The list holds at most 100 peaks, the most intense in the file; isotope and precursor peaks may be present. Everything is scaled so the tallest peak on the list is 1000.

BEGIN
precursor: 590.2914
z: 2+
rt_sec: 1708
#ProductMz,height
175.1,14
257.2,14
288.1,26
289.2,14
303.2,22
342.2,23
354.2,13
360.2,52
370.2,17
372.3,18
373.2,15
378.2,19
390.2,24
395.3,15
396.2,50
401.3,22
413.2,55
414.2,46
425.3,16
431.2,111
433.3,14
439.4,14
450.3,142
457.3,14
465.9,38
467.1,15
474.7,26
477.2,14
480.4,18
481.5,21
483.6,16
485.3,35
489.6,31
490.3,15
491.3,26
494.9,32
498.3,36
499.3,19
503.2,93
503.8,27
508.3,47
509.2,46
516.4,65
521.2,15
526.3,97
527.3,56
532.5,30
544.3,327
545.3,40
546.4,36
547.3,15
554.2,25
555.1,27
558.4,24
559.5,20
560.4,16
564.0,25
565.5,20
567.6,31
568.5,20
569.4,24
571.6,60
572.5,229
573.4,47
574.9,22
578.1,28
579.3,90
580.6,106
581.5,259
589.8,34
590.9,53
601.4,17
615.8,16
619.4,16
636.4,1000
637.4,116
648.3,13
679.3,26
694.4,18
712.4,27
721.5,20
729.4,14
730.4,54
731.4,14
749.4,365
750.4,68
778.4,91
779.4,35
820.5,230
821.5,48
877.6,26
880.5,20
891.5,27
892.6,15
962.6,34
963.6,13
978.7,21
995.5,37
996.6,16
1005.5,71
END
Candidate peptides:
1. SSGQAIGEFQR (high, 99%)
PTMs: none
Monoisotopic mass: 1178.5680 Da
Mass error: +0.2 ppm
Explained intensity: 58%
Bond coverage: 7 of 10
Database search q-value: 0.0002
Source protein: Sec-independent protein translocase protein TatAt (tatAt, D4GWC8)
Location: 40-50
Precursor neutral mass: 1178.568 Da
Residues whose order the peaks leave open: G3-Q4, Q10-R11
Fragment assignments:
* 303.2 = y2+
* 342.2 = b4-H2O+
* 360.2 = b4+
* 413.2 = b5-H2O+
* 431.2 = b5+
* 450.3 = y3+
* 503.2 = y9++
* 526.3 = b6-H2O+
* 544.3 = b6+
* 545.3 = b6+ M+1
* 579.3 = y4+
* 581.5 = p-H2O++
* 636.4 = y5+
* 637.4 = y5+ M+1
* 712.4 = b8-H2O+
* 730.4 = b8+
* 749.4 = y6+
* 750.4 = y6+ M+1
* 820.5 = y7+
* 821.5 = y7+ M+1
* 877.6 = b9+

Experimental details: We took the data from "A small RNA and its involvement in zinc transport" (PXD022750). The sample was obtained from Haloferax volcanii. Conditions of this sample: strain: H66; genotype: wild type; material: cells; extract: cytosolic fraction; medium: Hv-Ca medium with uracil; time: exponential phase (OD650 0.6-0.74). Digestion: trypsin. MS2 spectra: CID, acquired on LTQ Orbitrap Velos. Fragment m/z values are accurate only to about 0.5.